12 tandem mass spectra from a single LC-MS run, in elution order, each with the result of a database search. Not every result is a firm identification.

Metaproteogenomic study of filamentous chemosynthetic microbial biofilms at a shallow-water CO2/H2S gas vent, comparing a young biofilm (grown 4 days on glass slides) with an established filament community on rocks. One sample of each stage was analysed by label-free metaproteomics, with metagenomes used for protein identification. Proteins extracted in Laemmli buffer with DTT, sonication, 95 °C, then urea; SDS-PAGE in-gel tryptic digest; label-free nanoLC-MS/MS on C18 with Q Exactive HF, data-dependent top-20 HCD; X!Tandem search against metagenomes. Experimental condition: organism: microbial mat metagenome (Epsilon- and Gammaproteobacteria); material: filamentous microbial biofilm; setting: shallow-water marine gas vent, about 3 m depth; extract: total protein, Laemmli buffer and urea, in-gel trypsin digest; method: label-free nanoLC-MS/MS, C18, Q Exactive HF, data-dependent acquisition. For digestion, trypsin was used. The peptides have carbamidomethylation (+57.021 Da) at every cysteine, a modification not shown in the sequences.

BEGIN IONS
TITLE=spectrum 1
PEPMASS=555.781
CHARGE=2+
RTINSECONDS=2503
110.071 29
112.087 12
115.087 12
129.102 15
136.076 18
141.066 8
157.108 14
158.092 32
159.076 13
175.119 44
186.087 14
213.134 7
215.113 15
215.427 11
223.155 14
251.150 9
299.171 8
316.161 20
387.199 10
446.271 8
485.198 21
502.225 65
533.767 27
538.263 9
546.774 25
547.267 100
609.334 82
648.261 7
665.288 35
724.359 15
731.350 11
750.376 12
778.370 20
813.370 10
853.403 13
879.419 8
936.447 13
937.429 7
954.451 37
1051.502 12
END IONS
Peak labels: -
Putative IDs: unknown

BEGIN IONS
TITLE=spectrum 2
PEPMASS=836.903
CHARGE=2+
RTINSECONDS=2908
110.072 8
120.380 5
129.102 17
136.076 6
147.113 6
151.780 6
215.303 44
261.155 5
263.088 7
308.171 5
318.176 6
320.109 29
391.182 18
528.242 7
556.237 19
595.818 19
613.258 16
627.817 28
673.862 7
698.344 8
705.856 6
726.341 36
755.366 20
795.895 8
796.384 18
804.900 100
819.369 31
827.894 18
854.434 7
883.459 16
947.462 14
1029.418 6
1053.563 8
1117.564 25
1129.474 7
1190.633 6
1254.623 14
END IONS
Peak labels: -
Putative IDs: no reliable match

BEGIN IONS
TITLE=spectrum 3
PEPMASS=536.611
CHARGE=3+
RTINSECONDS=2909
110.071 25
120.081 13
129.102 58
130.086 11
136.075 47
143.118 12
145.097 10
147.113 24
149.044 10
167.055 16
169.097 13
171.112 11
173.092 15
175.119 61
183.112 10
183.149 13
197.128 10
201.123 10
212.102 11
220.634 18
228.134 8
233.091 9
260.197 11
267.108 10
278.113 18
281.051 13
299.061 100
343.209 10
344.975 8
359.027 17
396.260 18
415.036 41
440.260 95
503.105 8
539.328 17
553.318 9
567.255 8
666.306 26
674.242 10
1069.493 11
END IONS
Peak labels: 175.119 (y1) | 183.112 (b2-NH3) | 220.634 (y4++) | 343.209 (y3) | 396.260 (b4) | 440.260 (y4) | 539.328 (y5) | 674.242 (int(PAM(ox)DNE)) | 1069.493 (b10)
Putative IDs:
#1 KAPVPAM(ox)DNEVPPAR (probable, 90%)
Explained intensity: 30%; Backbone bonds with an ion: 5 of 14; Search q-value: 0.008; Stretches of unproven order: K1-V4, P5-E10, P13-A14

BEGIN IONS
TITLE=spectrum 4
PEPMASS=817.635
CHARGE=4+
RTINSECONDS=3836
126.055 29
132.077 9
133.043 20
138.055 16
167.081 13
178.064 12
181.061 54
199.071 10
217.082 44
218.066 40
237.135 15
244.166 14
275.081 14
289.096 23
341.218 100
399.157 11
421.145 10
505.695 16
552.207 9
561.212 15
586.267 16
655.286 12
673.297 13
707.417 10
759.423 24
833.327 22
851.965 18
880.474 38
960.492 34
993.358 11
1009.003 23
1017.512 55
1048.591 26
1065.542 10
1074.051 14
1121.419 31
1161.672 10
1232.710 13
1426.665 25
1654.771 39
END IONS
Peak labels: 133.043 (immonium C(cam)) | 237.135 (b2) | 244.166 (y2) | 275.081 (int(CGG)) | 341.218 (y3) | 552.207 (b9-H2O++) | 561.212 (b9++) | 586.267 (b5) | 655.286 (b6-H2O) | 673.297 (b6) | 833.327 (b7) | 993.358 (b8) | 1121.419 (b9)
Putative IDs:
#1 VHM(ox)TTSCCQINCGGQGDIAIN(deam)VQHVKPPK via the M+1 peak (outside chance, 35%)
#2 VHM(ox)TTSCCQIN(deam)CGGQGDIAINVQHVKPPK via the M+1 peak (outside chance, 35%)
#3 VHM(ox)TTSCCQINCGGQGDIAINVQ(deam)HVKPPK via the M+1 peak (outside chance, 10%)
#4 VHM(ox)TTSCCQINCGGQ(deam)GDIAINVQHVKPPK via the M+1 peak (outside chance, 10%)

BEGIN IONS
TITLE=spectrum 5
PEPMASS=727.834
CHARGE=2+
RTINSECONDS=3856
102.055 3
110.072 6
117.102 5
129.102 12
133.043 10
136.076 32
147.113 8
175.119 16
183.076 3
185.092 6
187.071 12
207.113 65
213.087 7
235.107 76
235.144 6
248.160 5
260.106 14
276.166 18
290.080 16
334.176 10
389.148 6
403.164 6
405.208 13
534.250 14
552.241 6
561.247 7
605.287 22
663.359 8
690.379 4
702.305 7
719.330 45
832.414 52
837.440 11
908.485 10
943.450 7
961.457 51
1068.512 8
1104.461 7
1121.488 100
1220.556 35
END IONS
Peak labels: -
Putative IDs: not identified

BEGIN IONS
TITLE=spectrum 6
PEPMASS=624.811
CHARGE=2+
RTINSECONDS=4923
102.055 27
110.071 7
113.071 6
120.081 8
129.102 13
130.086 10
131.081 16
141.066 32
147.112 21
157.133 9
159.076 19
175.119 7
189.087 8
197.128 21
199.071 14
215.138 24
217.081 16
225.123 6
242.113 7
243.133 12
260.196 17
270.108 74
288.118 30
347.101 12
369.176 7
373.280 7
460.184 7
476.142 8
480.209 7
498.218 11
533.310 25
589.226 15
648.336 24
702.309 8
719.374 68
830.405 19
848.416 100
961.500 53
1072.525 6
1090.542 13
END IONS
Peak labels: -
Putative IDs: no reliable match

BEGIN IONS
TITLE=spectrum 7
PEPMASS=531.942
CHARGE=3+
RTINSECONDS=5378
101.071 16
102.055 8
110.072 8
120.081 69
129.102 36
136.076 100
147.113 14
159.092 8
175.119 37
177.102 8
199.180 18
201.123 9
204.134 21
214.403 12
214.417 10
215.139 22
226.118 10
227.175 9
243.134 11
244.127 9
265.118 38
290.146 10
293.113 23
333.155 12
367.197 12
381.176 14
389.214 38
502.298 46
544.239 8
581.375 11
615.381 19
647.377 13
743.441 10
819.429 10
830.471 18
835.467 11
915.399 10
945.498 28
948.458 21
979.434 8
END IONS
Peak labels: 102.055 (immonium E) | 136.076 (immonium Y) | 175.119 (y1) | 199.180 (int(LL-CO)) | 227.175 (int(LL)) | 244.127 (int(KD)) | 265.118 (a2) | 290.146 (y2) | 293.113 (b2) | 389.214 (y3) | 502.298 (y4) | 615.381 (y5) | 743.441 (y7) | 830.471 (y8) | 945.498 (y9) | 979.434 (b9)
Putative IDs:
#1 YEVD(me)KDSGALLVDR (favoured, 70%)
#2 YEVDK(me)DSGALLVDR (outside chance, 15%)
The doubt is over which residue is modified.

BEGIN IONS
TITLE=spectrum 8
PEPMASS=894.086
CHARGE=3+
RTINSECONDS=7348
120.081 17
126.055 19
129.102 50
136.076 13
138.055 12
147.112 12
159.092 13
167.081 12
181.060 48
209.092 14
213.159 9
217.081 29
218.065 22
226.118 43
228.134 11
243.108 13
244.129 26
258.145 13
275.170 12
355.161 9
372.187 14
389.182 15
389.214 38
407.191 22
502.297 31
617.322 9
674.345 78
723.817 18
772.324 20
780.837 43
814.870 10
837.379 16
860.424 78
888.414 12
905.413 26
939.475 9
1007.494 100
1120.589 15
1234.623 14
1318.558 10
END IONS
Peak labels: 120.081 (immonium F) | 129.102 (y1-H2O) | 136.076 (immonium Y) | 147.112 (y1) | 159.092 (immonium W) | 226.118 (b2-H2O) | 228.134 (int(NI)) | 243.108 (int(NQ)) | 244.129 (b2) | 389.182 (b3-H2O) | 407.191 (b3) | 723.817 (b12++) | 772.324 (b13-NH3++) | 780.837 (b13++) | 837.379 (b14++) | 888.414 (y15++) | 905.413 (b7) | 1007.494 (y8) | 1234.623 (y10) | 1318.558 (b11)
Putative IDs:
#1 DKYFVDHPDSNQNISW(diox)GDINRK (outside chance, 35%)

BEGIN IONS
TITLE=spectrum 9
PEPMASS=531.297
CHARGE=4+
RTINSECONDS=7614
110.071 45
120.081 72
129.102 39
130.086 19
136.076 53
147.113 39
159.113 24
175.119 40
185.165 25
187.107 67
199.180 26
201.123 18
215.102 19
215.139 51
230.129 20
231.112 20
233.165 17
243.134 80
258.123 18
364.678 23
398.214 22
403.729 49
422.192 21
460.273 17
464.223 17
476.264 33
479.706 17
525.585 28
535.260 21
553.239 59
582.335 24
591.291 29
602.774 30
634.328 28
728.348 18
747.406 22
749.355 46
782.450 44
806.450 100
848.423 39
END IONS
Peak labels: 110.071 (immonium H) | 129.102 (y1-H2O) | 130.086 (y1-NH3) | 147.113 (y1) | 215.139 (b2) | 398.214 (y3) | 476.264 (b9++) | 582.335 (y5) | 782.450 (y7)
Putative IDs:
#1 LTHQLSASIESAVSLALHNK via the M+3 peak (probable, 85%)
Explained intensity: 23%; Backbone bonds with an ion: 6 of 19; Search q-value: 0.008; Stretches of unproven order: L1-T2, H3-I9, E10-V13, S14-L15, A16-L17, H18-N19

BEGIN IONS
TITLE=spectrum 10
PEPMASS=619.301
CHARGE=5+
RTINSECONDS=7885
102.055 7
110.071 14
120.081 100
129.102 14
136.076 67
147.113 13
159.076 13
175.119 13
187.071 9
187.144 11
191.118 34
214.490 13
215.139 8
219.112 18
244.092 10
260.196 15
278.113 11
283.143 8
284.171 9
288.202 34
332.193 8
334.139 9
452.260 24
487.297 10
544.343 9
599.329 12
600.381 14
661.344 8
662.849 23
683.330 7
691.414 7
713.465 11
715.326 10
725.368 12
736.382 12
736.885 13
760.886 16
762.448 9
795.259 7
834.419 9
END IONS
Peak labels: 102.055 (immonium E) | 110.071 (immonium H) | 120.081 (immonium F) | 129.102 (y1-H2O) | 136.076 (immonium Y) | 147.113 (y1) | 187.144 (int(IT-CO)) | 191.118 (a2) | 215.139 (int(IT)) | 219.112 (b2) | 244.092 (int(EN)) | 284.171 (y2) | 334.139 (int(AFD)) | 452.260 (y4) | 599.329 (y5)
Putative IDs:
#1 AFVDSHENITIAFDYHSQGNVFFPAHK via the M+1 peak (uncertain, 60%)

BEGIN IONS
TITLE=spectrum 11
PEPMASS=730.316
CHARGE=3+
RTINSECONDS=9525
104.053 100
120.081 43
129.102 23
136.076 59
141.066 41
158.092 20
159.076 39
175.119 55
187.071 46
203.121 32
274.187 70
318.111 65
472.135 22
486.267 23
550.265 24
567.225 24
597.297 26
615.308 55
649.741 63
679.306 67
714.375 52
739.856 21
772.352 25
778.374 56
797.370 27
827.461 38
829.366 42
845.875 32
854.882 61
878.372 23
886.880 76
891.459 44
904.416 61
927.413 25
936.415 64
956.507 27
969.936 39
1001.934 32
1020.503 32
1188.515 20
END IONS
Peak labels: 104.053 (immonium M) | 158.092 (y1-NH3) | 159.076 (a2) | 175.119 (y1) | 187.071 (b2) | 274.187 (y2) | 318.111 (b3) | 486.267 (y4-CH4SO) | 550.265 (y4) | 615.308 (y5-CH4SO) | 679.306 (y5) | 714.375 (y6-CH4SO) | 778.374 (y6) | 797.370 (y13-CH4SO++) | 827.461 (y7-CH4SO) | 829.366 (y13++) | 854.882 (y14-CH4SO++) | 878.372 (y14-NH3++) | 886.880 (y14++) | 891.459 (y7) | 904.416 (y15-CH4SO++) | 927.413 (y15-H2O++) | 936.415 (y15++) | 956.507 (y8-CH4SO) | 969.936 (y16-CH4SO++) | 1001.934 (y16++) | 1020.503 (y8)
Putative IDs:
#1 ADMVDDEELLELVEM(ox)EVR with a calcium ion in place of two protons (+37.947 Da) (unlocalised) (probable, 90%)

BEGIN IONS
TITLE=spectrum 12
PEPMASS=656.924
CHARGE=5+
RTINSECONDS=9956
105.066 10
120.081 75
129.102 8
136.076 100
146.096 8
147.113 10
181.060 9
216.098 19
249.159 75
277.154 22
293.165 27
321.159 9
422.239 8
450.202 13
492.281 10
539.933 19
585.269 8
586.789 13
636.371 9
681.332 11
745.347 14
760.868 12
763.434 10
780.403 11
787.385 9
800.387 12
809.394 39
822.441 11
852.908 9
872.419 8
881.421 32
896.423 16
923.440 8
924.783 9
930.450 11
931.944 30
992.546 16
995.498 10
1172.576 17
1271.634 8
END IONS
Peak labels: 120.081 (immonium F) | 129.102 (y1-H2O) | 136.076 (immonium Y) | 147.113 (y1) | 216.098 (int(SQ)) | 249.159 (a2) | 277.154 (b2) | 422.239 (y4) | 586.789 (b10++) | 636.371 (y6) | 681.332 (int(PFHVAE)) | 760.868 (y14++) | 800.387 (y15-H2O++) | 809.394 (y15++) | 822.441 (y8) | 852.908 (y16++) | 872.419 (b16-NH3++) | 881.421 (y17++) | 923.440 (y18-NH3++) | 930.450 (y26+++) | 931.944 (y18++) | 1172.576 (b10) | 1271.634 (b11)
Putative IDs:
#1 YLSQPFHVAEVFTGSPGVYVELADTLAGFK and a calcium ion in place of two protons (+37.947 Da), position not fixed by the fragments (uncertain, 40%)